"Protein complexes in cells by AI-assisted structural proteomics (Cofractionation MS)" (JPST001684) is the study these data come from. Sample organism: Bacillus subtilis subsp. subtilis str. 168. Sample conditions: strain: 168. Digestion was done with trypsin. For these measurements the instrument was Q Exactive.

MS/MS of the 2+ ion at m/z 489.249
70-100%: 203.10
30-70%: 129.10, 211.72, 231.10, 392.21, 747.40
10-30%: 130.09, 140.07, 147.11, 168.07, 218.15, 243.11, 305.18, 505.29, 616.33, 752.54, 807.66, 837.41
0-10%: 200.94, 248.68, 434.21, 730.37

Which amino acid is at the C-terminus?
That is lysine (K).

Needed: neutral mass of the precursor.
That works out to 976.483 Da: (m/z − 1.00728) × 2.

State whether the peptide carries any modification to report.
Negative.

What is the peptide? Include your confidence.
TENQISSAK
Conf.: almost certain, 99%

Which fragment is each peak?
y1-H2O (129.10), y1-NH3 (130.09), y1 (147.11), a2 (203.10), y2 (218.15), b2 (231.10), int. NQ (243.11), y3 (305.18), y4 (392.21), y6-NH3 (616.33), y7-NH3 (730.37), y7 (747.40)

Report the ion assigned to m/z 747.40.
The m/z 747.40 peak is y7, meaning the last 7 residues (NQISSAK), charge 1+.

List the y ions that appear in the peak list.
y1, y2, y3, y4 and y7.

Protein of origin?
Probable fructose-bisphosphate aldolase (fbaA, P13243), residues 234 to 242.

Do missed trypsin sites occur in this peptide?
Zero.